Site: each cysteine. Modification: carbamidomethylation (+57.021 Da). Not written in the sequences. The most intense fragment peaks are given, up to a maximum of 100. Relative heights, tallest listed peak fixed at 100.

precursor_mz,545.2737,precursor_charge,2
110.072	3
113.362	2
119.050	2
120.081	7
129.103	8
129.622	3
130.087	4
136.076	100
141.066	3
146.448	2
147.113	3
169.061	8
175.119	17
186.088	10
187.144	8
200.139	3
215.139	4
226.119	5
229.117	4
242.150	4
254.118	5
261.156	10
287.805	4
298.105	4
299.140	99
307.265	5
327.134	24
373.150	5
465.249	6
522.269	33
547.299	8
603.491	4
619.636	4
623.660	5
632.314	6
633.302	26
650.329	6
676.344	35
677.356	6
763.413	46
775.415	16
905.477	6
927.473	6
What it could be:
1. YYLQGGFNK, probability 99%
Molecular formula: C52H72N12O14; Error: +3.4 ppm; Share of listed intensity explained: 68%; Protein's organism: Homo sapiens
Matched peaks: {"147.113": "y1", "261.156": "y2", "465.249": "y4", "522.269": "y5", "650.329": "y6", "763.413": "y7", "327.134": "b2", "129.103": "y1-H2O", "130.087": "y1-NH3", "633.302": "y6-NH3", "299.140": "a2", "186.088": "int(QG)", "242.150": "int(LQ)", "120.081": "immonium F", "136.076": "immonium Y"}

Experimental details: The material is from Homo sapiens. Fragmentation: HCD.